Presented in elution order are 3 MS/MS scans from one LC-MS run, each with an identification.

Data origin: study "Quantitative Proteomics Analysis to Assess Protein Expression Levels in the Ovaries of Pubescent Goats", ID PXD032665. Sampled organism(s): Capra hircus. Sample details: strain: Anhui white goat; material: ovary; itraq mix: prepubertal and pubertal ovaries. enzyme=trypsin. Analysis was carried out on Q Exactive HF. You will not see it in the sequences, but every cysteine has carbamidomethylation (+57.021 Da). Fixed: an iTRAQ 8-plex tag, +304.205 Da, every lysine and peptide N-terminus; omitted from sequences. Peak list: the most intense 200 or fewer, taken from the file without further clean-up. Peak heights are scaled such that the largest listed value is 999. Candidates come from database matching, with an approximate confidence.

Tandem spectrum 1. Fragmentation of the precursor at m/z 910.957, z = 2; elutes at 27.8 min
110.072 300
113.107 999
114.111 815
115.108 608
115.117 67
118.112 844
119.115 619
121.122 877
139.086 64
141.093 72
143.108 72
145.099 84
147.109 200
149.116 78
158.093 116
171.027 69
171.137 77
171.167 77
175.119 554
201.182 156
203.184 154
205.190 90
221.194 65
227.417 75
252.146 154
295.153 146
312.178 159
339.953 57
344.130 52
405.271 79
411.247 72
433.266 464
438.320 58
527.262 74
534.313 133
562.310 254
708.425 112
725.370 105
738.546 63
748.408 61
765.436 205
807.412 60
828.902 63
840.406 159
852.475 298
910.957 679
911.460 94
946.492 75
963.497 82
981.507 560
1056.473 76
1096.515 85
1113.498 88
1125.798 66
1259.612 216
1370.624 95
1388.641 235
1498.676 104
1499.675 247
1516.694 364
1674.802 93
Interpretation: QEYDESGPSIVHR
How sure: confident
Modified residues: only the fixed ones
Peaks accounted for: 110.072 imm H; 113.107 tag reporter; 114.111 tag reporter; 115.108 tag reporter; 115.117 tag reporter; 118.112 tag reporter; 119.115 tag reporter; 121.122 tag reporter; 158.093 y(1)-NH3; 175.119 y(1); 295.153 y(2)-NH3; 312.178 y(2); 405.271 a(1); 411.247 y(3); 433.266 b(1); 534.313 a(2); 562.310 b(2); 708.425 y(6); 725.370 b(3); 748.408 y(7)-NH3; 765.436 y(7); 840.406 b(4); 852.475 y(8); 910.957 prec²⁺; 911.460 prec²⁺ 13C; 963.497 y(9)-H2O; 981.507 y(9); 1056.473 b(6); 1096.515 y(10); 1113.498 b(7); 1259.612 y(11); 1370.624 y(12)-H2O; 1388.641 y(12)

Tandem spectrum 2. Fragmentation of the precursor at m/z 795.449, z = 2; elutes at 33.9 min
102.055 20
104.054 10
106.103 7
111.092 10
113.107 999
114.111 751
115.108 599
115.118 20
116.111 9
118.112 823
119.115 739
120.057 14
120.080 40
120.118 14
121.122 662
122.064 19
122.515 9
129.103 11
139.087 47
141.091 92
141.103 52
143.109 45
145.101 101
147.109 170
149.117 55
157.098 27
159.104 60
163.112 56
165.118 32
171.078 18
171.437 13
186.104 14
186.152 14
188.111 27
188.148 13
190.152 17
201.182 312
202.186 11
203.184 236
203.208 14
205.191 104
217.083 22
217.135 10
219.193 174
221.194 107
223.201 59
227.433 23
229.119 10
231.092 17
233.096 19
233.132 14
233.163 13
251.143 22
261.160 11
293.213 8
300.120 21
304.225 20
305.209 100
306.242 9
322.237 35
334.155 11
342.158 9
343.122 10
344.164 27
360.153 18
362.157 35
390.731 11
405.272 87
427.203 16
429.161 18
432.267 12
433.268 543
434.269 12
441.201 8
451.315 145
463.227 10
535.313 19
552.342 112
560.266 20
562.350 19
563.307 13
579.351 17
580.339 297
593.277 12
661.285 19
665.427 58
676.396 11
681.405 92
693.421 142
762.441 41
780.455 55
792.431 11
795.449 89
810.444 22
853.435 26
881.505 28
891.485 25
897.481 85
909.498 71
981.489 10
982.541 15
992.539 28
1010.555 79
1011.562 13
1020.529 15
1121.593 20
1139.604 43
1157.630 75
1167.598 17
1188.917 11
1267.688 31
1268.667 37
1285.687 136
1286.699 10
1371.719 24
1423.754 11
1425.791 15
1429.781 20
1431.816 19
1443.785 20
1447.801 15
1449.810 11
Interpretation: QFLSETEK
How sure: confident
Modified residues: only the fixed ones
Peaks accounted for: 102.055 imm E; 113.107 tag reporter; 114.111 tag reporter; 115.108 tag reporter; 115.118 tag reporter; 116.111 tag reporter; 118.112 tag reporter; 119.115 tag reporter; 120.118 tag reporter; 121.122 tag reporter; 217.083 SE internal; 233.163 FL-CO internal; 261.160 FL internal; 305.209 cleaved tag; 405.272 a(1); 433.268 b(1); 434.269 b(1) 13C; 451.315 y(1); 552.342 a(2); 562.350 y(2)-H2O; 563.307 b(2)-NH3; 580.339 b(2); 665.427 a(3); 676.396 b(3)-NH3; 681.405 y(3); 693.421 b(3); 762.441 b(4)-H2O; 780.455 b(4); 792.431 y(4)-H2O; 795.449 prec²⁺; 810.444 y(4); 881.505 a(5); 891.485 b(5)-H2O; 897.481 y(5); 909.498 b(5); 992.539 b(6)-H2O; 1010.555 b(6); 1011.562 b(6) 13C; 1157.630 y(7)

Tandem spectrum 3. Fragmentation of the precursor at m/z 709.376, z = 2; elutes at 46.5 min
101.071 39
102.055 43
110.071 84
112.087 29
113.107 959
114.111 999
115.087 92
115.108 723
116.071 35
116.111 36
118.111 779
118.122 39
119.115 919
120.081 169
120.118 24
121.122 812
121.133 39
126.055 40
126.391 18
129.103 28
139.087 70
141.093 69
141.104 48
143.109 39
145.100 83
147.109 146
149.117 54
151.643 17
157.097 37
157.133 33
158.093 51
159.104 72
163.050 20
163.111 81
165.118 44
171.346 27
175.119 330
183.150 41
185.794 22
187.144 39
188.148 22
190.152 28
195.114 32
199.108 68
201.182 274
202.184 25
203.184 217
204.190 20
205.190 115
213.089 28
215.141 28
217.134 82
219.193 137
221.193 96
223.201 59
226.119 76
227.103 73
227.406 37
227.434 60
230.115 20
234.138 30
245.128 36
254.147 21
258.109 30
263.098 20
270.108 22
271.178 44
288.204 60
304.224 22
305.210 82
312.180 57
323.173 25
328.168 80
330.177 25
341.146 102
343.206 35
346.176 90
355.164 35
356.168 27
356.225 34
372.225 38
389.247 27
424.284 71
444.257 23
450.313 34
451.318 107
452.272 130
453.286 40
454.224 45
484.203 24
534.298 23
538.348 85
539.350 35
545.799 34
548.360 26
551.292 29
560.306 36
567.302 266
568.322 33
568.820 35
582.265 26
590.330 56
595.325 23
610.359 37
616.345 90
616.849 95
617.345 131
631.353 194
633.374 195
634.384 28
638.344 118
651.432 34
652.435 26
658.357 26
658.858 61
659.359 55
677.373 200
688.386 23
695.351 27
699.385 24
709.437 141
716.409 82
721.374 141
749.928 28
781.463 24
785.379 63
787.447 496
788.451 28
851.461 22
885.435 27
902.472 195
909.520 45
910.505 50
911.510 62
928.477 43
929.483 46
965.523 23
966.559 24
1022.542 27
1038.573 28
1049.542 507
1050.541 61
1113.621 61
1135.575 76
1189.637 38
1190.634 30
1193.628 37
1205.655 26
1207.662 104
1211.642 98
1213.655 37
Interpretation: FDAM(+15.99)PFTLR
How sure: confident
Modified residues: oxidation on M4
Peaks accounted for: 112.087 imm R-NH3; 113.107 tag reporter; 114.111 tag reporter; 115.108 tag reporter; 116.111 tag reporter; 118.111 tag reporter; 118.122 tag reporter; 119.115 tag reporter; 120.118 tag reporter; 121.122 tag reporter; 158.093 y(1)-NH3; 175.119 y(1); 271.178 y(2)-NH3; 288.204 y(2); 305.210 cleaved tag; 372.225 y(3)-NH3; 389.247 y(3); 424.284 a(1); 452.272 b(1); 567.302 b(2); 610.359 a(3); 616.345 y(5)-NH3; 633.374 y(5); 638.344 b(3); 677.373 prec-CH4SO²⁺; 716.409 y(6)-CH4SO; 785.379 b(4); 787.447 y(7)-CH4SO; 788.451 y(7)-CH4SO 13C; 902.472 y(8)-CH4SO